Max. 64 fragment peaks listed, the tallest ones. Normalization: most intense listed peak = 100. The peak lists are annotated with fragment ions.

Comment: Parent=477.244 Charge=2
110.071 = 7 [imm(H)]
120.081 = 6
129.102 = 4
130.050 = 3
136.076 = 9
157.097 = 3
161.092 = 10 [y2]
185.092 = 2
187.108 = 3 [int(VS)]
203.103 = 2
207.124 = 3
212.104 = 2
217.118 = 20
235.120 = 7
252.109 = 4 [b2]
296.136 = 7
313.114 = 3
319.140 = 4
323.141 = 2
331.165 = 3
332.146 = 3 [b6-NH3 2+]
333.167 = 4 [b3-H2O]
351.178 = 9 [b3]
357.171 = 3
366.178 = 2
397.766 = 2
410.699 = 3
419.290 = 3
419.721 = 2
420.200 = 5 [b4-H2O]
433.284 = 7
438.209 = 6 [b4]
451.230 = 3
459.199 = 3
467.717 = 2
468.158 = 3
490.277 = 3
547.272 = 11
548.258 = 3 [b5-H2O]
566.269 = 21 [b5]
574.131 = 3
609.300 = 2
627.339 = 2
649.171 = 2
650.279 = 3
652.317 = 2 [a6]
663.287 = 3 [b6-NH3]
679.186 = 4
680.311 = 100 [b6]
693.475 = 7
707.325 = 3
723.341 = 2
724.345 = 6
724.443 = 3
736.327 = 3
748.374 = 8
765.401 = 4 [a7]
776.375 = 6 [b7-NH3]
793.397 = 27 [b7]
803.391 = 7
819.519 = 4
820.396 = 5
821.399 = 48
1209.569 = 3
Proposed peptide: HNVSQNIAA [99%]
PTMs: none; Chemical formula: C39H64N14O14; Bonds covered: 6 of 8; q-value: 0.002; Organism: Homo sapiens
Apparently also in the isolation window: MPNGTPHPT, 2+, precursor 476.22. Ions: y2 217.118, y4 451.230, y6 609.300, y7 723.341, y8 820.396

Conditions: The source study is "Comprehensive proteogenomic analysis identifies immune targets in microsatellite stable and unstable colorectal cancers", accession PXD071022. The sample was prepared from Homo sapiens. Sample conditions: material: primary tumor tissue (colon); clinical group: colorectal adenocarcinoma; extract: HLA class I peptides (W6/32 immunoprecipitation). Enzyme field: none; sample not digested. MS instrument: Orbitrap Ascend.